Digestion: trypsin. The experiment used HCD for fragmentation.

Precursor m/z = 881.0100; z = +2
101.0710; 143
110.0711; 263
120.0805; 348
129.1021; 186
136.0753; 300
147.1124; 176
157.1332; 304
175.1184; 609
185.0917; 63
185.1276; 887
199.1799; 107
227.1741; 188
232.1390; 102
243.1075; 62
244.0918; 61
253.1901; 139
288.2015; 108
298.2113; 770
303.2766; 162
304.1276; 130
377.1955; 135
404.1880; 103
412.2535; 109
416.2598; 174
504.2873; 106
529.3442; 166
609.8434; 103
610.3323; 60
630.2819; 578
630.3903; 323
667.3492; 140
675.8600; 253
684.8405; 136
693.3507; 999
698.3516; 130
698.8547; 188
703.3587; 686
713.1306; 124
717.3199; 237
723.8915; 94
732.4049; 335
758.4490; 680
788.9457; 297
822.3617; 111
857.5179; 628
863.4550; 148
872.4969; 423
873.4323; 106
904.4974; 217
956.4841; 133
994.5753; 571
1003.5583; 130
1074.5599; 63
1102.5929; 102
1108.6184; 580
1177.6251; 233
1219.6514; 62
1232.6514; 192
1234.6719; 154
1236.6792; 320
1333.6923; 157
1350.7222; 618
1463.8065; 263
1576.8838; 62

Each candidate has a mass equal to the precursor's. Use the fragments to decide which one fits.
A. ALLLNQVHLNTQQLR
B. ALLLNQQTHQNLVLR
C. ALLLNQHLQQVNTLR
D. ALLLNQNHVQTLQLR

D; ALLLNQNHVQTLQLR. b and y ions with a match: 14 for A, 12 for B, 12 for C and 20 for D.

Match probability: 99%
Assignments: 175.1184 (y1); 288.2015 (y2); 416.2598 (y3); 529.3442 (y4); 630.3903 (y5); 758.4490 (y6); 857.5179 (y7); 994.5753 (y8); 1108.6184 (y9); 1236.6792 (y10); 1350.7222 (y11); 675.8600 (y11 2+); 1463.8065 (y12); 732.4049 (y12 2+); 1576.8838 (y13); 788.9457 (y13 2+); 185.1276 (b2); 298.2113 (b3); 904.4974 (b8); 1003.5583 (b9); 1219.6514 (y10-NH3); 610.3323 (y10-NH3 2+); 1333.6923 (y11-NH3); 667.3492 (y11-NH3 2+); 723.8915 (y12-NH3 2+); 157.1332 (a2); 872.4969 (precursor-NH3 2+); 199.1799 (int LL-CO); 227.1741 (int LL); 243.1075 (int NQ); 101.0710 (immonium Q); 110.0711 (immonium H)